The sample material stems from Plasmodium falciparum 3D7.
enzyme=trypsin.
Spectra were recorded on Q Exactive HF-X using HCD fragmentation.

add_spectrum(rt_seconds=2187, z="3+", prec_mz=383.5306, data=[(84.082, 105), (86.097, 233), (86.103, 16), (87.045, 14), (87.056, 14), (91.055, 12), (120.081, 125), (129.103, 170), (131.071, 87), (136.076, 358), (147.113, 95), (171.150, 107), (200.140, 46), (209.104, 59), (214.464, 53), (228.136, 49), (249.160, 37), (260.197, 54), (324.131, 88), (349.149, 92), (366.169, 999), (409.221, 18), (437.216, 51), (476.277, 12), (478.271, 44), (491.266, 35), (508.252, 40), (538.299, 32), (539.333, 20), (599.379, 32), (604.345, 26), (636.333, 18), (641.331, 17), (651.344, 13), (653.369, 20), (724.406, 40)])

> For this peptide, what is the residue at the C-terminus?
Lysine (K)

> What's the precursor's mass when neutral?
1147.570 Da, the result of (m/z minus 1.00728) times 3.

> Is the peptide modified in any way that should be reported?
No modification to report.

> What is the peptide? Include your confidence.
AHDIAYSMIK
Chance of being right: 99%
Runners-up: n/a

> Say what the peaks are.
{"Imm-K-NH3": 84.082, "Imm-L/I": 86.097, "y1-H2O+": 129.103, "Imm-Y": 136.076, "y1+": 147.113, "b2+": 209.104, "y2+": 260.197, "b3+": 324.131, "a4+": 409.221, "b4+": 437.216, "y4+": 478.271, "b5+": 508.252, "y5+": 641.331}

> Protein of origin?
Replication factor C subunit 4, putative (PF3D7_1241700, Q8I512), residues 258 to 267.

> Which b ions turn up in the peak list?
b2, b3, b4 and b5.